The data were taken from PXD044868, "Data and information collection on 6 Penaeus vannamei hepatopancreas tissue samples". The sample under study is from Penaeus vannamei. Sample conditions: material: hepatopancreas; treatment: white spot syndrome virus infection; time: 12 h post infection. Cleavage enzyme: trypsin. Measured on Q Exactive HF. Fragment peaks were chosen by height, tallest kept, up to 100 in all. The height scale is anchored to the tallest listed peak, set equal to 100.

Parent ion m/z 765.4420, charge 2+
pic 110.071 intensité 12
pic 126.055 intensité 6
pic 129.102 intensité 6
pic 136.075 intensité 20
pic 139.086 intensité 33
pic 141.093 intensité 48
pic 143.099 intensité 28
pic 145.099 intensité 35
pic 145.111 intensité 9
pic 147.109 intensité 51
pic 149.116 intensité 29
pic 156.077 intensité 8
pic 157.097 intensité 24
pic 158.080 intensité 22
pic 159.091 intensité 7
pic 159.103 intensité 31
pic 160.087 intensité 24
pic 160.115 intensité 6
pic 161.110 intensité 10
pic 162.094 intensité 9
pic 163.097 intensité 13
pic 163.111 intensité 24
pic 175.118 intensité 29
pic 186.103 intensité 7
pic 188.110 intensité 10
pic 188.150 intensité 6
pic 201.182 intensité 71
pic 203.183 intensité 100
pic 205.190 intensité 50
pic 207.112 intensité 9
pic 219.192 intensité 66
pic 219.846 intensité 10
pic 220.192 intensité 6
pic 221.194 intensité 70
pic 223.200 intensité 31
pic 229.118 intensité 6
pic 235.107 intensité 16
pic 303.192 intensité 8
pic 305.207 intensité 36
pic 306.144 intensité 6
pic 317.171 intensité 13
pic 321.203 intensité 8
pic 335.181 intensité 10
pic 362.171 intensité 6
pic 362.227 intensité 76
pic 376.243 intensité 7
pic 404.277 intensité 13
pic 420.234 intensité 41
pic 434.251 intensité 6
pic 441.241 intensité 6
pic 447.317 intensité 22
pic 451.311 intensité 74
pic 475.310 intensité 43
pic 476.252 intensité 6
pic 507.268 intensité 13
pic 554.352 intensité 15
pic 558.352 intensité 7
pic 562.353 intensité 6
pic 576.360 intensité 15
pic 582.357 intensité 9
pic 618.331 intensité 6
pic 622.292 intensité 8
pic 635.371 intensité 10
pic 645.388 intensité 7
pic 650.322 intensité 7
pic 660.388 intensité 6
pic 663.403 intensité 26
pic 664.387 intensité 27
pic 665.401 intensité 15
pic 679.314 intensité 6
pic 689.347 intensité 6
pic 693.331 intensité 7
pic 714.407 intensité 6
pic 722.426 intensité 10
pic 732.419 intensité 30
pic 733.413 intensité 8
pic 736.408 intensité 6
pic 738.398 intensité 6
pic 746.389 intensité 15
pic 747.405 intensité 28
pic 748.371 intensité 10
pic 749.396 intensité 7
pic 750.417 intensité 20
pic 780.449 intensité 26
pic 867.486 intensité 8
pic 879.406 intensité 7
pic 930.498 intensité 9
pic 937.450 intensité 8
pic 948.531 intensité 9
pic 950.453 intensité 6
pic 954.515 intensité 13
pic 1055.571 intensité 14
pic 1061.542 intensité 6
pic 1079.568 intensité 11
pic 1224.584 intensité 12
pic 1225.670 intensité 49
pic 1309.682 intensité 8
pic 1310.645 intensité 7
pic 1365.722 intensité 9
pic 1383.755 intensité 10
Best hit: [+304.2054]-GITSSPTMK[+304.2054] [secure, 99%]
Modified residues: an iTRAQ 8-plex tag on the N-terminus and an iTRAQ 8-plex tag on K9 | Elemental formula: C52[13C]14H116N16[15N]2O20S | Mass error: -3.3 ppm | Explained intensity: 24% | Cleavages seen: 7 of 8 | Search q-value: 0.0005 | Measured neutral mass: 1528.869 Da | Residues whose order the peaks leave open: P6-T7
Peak assignments: b1 362.227, y5(2+) 434.251, a2 447.317, y1 451.311, b2 475.310, b3-H2O 558.352, b3 576.360, y2 582.357, b4-H2O 645.388, b4 663.403, y3-H2O 665.401, a5 722.426, b5-H2O 732.419, b5 750.417, y4 780.449, y5 867.486, b7-H2O 930.498, b7 948.531, y6 954.515, y7 1055.571, b8-H2O 1061.542, b8 1079.568